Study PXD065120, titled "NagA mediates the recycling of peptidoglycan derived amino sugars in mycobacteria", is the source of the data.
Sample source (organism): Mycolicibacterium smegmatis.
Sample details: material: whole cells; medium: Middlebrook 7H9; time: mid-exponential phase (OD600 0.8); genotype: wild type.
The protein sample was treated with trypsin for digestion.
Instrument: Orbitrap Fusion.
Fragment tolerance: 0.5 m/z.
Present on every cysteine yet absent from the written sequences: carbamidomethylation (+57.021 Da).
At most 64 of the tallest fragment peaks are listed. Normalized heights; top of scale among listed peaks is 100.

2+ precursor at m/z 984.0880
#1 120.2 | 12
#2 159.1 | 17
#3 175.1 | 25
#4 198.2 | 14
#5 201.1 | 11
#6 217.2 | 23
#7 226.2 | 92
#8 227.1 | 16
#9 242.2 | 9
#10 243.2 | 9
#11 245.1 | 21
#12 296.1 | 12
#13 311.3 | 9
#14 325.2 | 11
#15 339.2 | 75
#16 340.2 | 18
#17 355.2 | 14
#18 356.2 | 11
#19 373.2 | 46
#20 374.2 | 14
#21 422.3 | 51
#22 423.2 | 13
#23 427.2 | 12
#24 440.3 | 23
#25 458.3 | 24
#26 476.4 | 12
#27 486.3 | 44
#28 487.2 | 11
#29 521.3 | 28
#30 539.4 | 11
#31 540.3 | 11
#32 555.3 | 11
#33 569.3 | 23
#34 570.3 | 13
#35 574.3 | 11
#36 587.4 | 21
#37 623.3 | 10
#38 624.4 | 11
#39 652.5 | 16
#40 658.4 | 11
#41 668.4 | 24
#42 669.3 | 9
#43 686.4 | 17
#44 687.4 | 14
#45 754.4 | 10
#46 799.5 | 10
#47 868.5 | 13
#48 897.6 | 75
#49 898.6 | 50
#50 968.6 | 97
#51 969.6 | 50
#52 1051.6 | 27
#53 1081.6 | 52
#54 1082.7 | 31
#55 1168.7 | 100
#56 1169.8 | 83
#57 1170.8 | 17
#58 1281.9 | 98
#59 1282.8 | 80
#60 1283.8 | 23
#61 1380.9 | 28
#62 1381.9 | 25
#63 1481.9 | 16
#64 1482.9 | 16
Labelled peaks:
y1 175.1
a2 217.2
b2 245.1
b3-H2O 355.2
b3 373.2
b3 M+1 374.2
a4 458.3
b4 486.3
b4 M+1 487.2
b5-H2O 569.3
y5 574.3
b5 587.4
a6 658.4
b6-H2O 668.4
b6 686.4
b7 799.5
b8-H2O 868.5
y8 897.6
y8 M+1 898.6
y9 968.6
y9 M+1 969.6
y10 1081.6
y10 M+1 1082.7
y11 1168.7
y11 M+1 1169.8
y12 1281.9
y12 M+1 1282.8
y13 1380.9
y13 M+1 1381.9
y14 1481.9
y14 M+1 1482.9
Top candidate: FPQLTVLSIAPLLANTIR (0.99)
Error: -0.0 ppm | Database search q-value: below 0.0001 | From protein: Ribose-phosphate pyrophosphokinase (prs, I7FK71) | Location: 293-310 | Observed mass: 1966.161 Da